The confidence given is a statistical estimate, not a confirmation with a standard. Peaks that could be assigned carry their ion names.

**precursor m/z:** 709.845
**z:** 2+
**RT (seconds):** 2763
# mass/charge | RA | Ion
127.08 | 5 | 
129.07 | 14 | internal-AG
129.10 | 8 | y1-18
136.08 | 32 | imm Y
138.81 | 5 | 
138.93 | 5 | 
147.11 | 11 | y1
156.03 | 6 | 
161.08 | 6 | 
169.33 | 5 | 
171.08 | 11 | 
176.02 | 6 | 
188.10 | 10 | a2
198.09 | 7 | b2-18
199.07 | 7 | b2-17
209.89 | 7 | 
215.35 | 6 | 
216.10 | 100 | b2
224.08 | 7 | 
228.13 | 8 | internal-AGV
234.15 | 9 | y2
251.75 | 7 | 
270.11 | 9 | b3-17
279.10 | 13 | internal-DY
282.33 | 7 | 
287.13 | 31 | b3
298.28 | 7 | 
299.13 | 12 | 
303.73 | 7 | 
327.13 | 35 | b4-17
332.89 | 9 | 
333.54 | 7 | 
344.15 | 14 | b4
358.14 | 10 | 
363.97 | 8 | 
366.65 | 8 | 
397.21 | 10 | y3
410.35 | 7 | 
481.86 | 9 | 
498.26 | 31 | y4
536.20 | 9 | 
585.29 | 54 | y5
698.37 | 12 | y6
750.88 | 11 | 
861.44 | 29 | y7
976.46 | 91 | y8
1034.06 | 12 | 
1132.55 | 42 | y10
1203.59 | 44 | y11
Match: TNAGVDYISTYSK (99%)
Intensity explained: 76% | Bonds covered: 11 of 12 | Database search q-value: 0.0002 | Taxon: Candidatus Thiodictyon | Order not fixed by the main ion series: T1-N2

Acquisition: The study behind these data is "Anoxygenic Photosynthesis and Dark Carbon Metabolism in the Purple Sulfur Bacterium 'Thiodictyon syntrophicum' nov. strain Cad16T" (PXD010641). Species sampled: Candidatus Thiodictyon syntrophicum str. Cad16. Recorded for this sample: strain: Cad16T; genome: GCA_002813775.1; material: cells from in situ dialysis bag culture; medium: autotrophic Pfennig's medium II; setting: Lake Cadagno chemocline, in situ. Protease: trypsin. Mass spectrometer Q Exactive, fragmentation HCD.